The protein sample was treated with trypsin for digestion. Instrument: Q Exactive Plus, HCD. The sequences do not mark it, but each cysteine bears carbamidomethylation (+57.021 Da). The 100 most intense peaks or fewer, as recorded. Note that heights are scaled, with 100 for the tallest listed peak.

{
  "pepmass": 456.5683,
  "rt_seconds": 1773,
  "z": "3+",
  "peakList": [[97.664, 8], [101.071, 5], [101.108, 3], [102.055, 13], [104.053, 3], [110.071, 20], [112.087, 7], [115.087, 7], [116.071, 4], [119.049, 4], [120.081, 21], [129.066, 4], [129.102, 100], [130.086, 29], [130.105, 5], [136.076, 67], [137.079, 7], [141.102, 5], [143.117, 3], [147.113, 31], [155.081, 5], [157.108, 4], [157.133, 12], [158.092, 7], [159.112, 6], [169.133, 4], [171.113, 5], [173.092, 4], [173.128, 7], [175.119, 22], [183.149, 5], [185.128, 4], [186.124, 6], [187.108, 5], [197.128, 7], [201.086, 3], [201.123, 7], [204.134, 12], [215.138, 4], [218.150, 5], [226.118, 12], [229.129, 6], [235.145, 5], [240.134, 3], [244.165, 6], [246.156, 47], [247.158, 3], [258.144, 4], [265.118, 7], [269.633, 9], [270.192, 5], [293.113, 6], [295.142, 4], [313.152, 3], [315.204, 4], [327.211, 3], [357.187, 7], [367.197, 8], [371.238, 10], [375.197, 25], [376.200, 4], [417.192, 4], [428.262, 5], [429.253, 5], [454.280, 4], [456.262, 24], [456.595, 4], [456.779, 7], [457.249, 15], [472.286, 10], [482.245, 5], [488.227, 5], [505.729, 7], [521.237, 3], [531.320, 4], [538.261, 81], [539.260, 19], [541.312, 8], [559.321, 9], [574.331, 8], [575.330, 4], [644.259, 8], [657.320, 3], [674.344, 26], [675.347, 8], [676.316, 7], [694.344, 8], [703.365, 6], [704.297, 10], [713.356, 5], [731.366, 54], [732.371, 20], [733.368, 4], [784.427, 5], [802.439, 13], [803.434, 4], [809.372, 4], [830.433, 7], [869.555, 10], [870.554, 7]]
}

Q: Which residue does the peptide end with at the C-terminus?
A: Arginine, i.e. R.

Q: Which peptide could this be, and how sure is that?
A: RITTSDGVYEAR 0.99

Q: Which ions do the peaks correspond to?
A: 102.055 (imm. E) | 112.087 (imm. R-NH3) | 136.076 (imm. Y) | 137.079 (imm. Y isotope) | 157.108 (y1-H2O+) | 158.092 (y1-NH3+) | 173.092 (internal EA-CO) | 175.119 (y1+) | 186.124 (b3++) | 197.128 (internal IT-H2O) | 201.086 (internal EA) | 215.138 (internal IT) | 229.129 (y2-NH3+) | 246.156 (y2+) | 247.158 (y2+ isotope) | 265.118 (internal YE-CO) | 269.633 (y4++) | 270.192 (b2+) | 293.113 (internal YE) | 357.187 (y3-H2O+) | 371.238 (b3+) | 375.197 (y3+) | 376.200 (y3+ isotope) | 454.280 (b4-H2O+) | 472.286 (b4+) | 521.237 (y4-NH3+) | 531.320 (a5+) | 538.261 (y4+) | 539.260 (y4+ isotope) | 541.312 (b5-H2O+) | 559.321 (b5+) | 657.320 (b6-NH3+) | 674.344 (b6+) | 675.347 (b6+ isotope) | 694.344 (y6+) | 713.356 (b7-H2O+) | 731.366 (b7+) | 732.371 (b7+ isotope) | 733.368 (b7+ 2nd isotope) | 802.439 (a8+) | 809.372 (y7+) | 830.433 (b8+)

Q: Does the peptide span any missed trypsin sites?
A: 1: after R1.

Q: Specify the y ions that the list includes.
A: y1, y2, y3, y4, y6 and y7.

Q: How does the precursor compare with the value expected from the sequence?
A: Using the theoretical m/z of 456.5686, one obtains an error of -0.7 ppm.